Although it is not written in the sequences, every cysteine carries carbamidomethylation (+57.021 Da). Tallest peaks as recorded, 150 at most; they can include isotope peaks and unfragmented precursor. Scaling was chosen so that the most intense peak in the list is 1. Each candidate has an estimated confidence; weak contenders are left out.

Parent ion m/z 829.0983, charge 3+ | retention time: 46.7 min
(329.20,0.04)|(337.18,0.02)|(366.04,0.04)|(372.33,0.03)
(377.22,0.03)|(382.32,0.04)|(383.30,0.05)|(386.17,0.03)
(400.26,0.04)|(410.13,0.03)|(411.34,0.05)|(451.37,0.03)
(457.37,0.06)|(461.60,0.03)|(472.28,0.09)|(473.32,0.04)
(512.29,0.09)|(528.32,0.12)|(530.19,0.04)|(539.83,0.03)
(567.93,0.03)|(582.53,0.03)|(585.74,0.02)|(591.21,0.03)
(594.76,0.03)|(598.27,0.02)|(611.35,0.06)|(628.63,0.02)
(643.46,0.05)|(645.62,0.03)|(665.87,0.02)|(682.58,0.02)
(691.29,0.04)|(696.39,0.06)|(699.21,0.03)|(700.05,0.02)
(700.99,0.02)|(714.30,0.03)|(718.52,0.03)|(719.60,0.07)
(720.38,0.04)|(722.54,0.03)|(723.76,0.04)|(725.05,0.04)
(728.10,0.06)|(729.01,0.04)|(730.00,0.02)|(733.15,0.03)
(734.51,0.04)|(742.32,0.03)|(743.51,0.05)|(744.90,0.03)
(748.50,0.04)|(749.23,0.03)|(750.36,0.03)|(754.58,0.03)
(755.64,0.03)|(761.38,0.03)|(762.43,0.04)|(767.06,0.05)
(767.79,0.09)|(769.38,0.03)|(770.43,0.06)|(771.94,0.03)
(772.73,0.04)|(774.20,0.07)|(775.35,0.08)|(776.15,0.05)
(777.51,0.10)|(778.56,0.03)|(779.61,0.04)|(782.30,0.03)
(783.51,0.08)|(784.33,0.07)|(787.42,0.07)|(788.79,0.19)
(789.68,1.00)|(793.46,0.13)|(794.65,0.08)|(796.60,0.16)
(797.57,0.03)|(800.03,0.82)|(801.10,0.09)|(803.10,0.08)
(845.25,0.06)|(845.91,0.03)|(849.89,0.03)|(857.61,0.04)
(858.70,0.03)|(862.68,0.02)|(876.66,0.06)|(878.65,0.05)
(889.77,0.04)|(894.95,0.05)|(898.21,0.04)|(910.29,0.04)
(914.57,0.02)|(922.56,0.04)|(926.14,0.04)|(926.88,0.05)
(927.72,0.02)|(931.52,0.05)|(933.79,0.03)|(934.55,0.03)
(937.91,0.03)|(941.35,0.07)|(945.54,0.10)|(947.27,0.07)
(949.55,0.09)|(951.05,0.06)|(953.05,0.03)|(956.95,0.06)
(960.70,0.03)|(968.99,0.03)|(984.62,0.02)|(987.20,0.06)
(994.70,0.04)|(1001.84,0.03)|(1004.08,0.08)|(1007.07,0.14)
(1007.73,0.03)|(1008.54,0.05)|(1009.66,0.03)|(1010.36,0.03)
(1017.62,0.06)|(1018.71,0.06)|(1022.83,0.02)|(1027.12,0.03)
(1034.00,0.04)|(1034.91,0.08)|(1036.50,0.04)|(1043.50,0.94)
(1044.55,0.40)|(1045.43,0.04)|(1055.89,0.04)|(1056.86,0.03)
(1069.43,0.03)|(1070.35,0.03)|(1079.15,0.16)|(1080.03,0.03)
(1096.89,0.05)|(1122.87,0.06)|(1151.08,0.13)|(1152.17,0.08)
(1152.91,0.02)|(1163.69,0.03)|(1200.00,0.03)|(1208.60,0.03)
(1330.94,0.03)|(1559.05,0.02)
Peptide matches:
1. SPGSAPVTVIYNNNKRP(+15.99)SDIPSR (tentative, 55%)
2. SPGSAPVTVIYNNNKRPSDIP(+15.99)SR (speculative, 20%)
3. other (speculative, 25%)
Measured neutral mass: 2484.273 Da
Ion assignments (best match): 472.28 is y4 | 787.42 is y7 | 788.79 is y13^2 | 945.54 is y16^2 | 1043.50 is y18^2 | 1079.15 is y19^2 | 1151.08 is y21^2 | 767.79 is y21^3 | 800.03 is y22^3 | 329.20 is b4 | 400.26 is b5 | 796.60 is b9 | 797.57 is b9 M+1

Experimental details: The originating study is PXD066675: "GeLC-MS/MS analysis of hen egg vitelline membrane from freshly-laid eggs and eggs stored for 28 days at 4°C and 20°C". Derived from Gallus gallus. Sample details: strain: Lohmann Tradition laying hens; material: egg vitelline membrane; time: 0 days (freshly laid); treatment: none (freshly laid). Enzyme used for proteolysis: trypsin. MS/MS acquired on LTQ Orbitrap Velos. Low-resolution MS/MS; allow 0.5 m/z on fragment masses.